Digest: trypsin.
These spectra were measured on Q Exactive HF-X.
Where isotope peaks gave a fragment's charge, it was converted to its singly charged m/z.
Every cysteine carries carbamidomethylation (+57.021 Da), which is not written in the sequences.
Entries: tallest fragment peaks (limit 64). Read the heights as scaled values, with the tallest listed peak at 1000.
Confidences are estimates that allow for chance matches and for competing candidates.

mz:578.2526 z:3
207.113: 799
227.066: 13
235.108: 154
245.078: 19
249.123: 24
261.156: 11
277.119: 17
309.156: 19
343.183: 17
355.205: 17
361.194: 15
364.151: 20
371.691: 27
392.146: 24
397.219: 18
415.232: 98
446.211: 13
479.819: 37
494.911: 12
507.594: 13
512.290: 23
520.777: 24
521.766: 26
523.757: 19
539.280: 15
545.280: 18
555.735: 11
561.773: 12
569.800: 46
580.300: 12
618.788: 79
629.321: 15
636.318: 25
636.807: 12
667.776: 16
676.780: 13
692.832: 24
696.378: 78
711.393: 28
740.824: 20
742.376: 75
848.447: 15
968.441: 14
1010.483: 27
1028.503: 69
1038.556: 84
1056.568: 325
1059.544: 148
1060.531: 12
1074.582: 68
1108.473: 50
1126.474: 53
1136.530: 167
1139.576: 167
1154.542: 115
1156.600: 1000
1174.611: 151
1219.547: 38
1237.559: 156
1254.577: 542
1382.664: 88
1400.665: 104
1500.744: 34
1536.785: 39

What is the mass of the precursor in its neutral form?
Subtract 1.00728 from the m/z and multiply the result by 3: 1731.736 Da.

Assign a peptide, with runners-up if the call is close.
SFEDPPNHARS(ph)PGNK (0.99)

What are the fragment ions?
y2 (261.156); y4 (415.232); y11 (1254.577); b2 (235.108); b3 (364.151); y4-H2O (397.219); y7-H3PO4 (711.393); y8-H3PO4 (848.447); y10-H3PO4 (1059.544); y11-H3PO4 (1156.600); y11-NH3 (1237.559); y11-H2O^2+ (618.788); y12-H3PO4^2+ (636.318); y13-H3PO4 (1400.665); y13-H2O^2+ (740.824); a2 (207.113); internal ED-H2O (227.066); internal ED (245.078); internal FE-CO (249.123); internal FE (277.119); internal PPN (309.156); internal FED (392.146)